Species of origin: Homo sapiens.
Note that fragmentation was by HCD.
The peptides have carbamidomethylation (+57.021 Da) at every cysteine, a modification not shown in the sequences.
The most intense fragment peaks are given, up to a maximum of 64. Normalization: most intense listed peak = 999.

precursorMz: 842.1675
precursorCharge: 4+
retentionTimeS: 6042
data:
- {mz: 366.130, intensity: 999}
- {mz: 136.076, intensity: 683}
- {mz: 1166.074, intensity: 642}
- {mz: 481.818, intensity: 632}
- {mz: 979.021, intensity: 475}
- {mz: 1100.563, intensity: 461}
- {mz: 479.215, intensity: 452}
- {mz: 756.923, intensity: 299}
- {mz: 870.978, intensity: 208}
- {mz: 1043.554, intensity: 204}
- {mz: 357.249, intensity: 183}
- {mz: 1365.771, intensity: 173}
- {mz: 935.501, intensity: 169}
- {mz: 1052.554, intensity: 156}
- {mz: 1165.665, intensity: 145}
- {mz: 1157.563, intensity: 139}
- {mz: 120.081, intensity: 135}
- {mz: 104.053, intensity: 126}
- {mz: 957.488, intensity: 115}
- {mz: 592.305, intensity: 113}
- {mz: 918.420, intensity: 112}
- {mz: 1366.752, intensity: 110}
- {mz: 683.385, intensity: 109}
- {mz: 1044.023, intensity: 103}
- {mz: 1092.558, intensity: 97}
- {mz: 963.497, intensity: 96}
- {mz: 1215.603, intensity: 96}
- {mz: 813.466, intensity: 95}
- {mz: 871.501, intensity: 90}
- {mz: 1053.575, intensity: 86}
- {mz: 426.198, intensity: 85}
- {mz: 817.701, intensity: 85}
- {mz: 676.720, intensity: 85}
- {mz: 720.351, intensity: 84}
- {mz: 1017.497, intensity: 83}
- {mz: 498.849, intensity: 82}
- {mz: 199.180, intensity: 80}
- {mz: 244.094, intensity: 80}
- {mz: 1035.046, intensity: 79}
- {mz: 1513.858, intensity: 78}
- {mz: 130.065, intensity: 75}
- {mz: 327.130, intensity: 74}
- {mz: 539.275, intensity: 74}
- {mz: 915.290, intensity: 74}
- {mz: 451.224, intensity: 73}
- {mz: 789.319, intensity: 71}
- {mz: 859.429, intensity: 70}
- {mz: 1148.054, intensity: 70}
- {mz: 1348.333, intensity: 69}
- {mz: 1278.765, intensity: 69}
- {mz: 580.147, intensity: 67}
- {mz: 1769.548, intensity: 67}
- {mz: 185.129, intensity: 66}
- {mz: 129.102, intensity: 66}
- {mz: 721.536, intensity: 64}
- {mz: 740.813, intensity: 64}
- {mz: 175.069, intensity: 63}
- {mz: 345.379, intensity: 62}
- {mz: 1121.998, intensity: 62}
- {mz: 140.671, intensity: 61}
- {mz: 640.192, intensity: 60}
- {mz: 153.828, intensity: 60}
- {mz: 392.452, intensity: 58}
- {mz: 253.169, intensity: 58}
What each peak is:
357.249	y3
1052.554	y9
1165.665	y10
1278.765	y11
1365.771	y12
683.385	y12++
756.923	y13++
813.466	y14++
870.978	y15++
935.501	y16++
979.021	y17++
1043.554	y18++
1100.563	y19++
1166.074	y20++
1215.603	y21++
366.130	b3
479.215	b4
592.305	b5
720.351	b7
129.102	y1-H2O
1157.563	y20-NH3++
918.420	b9-H2O
1017.497	b10-H2O
175.069	a2
244.094	internal NE
104.053	Imm-M
120.081	Imm-F
136.076	Imm-Y
Peptide: SDYIIGADTVMNESEDLFSLIETHEAKPLK, near certain, 99%
Molecular formula: C148H233N35O52S
Backbone bonds with an ion: 18 of 29
Protein: Golgi reassembly-stacking protein 2 (GORASP2, Q9H8Y8)
Taxon: Homo sapiens
Precursor neutral mass: 3364.641 Da
Residues whose order the peaks leave open: S1-Y3, G6-A7, D8-T9, E22-K27, P28-K30